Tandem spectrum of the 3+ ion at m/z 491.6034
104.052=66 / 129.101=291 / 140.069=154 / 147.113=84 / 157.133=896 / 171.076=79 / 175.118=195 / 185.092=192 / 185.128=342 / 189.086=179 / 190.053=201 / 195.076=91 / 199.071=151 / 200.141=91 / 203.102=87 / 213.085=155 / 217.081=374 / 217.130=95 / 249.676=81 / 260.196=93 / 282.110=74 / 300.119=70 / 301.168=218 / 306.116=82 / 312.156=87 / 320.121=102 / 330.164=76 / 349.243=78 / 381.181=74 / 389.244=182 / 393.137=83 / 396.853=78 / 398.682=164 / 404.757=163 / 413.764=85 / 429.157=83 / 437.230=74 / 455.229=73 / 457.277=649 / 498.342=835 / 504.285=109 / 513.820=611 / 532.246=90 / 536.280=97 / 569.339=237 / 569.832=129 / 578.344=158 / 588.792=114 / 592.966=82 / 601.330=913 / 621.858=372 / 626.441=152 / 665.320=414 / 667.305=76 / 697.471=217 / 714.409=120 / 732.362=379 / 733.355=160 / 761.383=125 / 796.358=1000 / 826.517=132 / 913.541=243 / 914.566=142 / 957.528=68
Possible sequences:
  ETSELSEAKPLIR (very high, 99%)
Chemical formula: C63H109N17O23
Theoretical neutral mass: 1471.7882 Da
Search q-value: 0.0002
Neutral mass: 1471.788 Da
Order taken from the database: E1-T2, P10-I12
Interpreted peaks: y4 = 498.342; y8²⁺ = 457.277; y9²⁺ = 513.820; y11²⁺ = 621.858; y8 = 913.541; y10-H2O²⁺ = 569.339; y6 = 697.471; y1 = 175.118; y7-H2O²⁺ = 404.757; y10²⁺ = 578.344; b2-H2O = 213.085; y5 = 626.441; y7 = 826.517; y10-NH3²⁺ = 569.832; a2 = 203.102; y7²⁺ = 413.764; b4-H2O = 429.157; y4²⁺ = 249.676; y6²⁺ = 349.243; b3-H2O = 300.119
Apparently also in the isolation window: ALMEM[Oxidation]ELK (2+, m/z 490.74): y1 = 147.113; b2 = 185.128; y2 = 260.196; y3 = 389.244; y4 = 536.280; y5 = 665.320; y6 = 796.358

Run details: Cleaved with trypsin. Fragmentation was done with HCD.